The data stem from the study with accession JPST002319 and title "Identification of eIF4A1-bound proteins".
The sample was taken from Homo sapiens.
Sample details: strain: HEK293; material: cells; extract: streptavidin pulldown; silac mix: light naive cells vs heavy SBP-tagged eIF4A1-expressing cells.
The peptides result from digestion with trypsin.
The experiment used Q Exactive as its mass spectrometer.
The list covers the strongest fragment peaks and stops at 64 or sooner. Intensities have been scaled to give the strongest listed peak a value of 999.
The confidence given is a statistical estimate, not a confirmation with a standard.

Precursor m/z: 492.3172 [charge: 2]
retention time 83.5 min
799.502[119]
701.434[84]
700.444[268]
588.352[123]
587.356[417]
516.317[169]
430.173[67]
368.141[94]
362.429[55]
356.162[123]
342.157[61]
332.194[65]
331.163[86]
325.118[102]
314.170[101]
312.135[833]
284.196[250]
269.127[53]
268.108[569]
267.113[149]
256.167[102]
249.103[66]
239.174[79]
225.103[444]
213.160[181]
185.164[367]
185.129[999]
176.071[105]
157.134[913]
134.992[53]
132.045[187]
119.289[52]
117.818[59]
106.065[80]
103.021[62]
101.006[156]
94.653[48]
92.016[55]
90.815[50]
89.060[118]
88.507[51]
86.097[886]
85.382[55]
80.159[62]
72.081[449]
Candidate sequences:
* AIVLAAIFR[+10.0083] (firm, 99%)
Formula: C41[13C]6H80N8[15N]4O10 | Calculated monoisotopic mass: 982.6203 Da | Intensity explained: 55% | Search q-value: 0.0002 | Protein: ATP-dependent RNA helicase DHX30 (DHX30, Q7L2E3) | Species: Homo sapiens | Order not shown by the fragments: A1-I2, A6-I7
Interpreted peaks: 185.129 [b2], 157.134 [a2], 86.097 [imm(L/I)], 72.081 [imm(V)], 587.356 [y5], 185.164 [internal-IV-CO], 700.444 [y6], 284.196 [b3], 213.160 [internal-IV], 516.317 [y4], 799.502 [b8], 256.167 [internal-LAA], 332.194 [y2]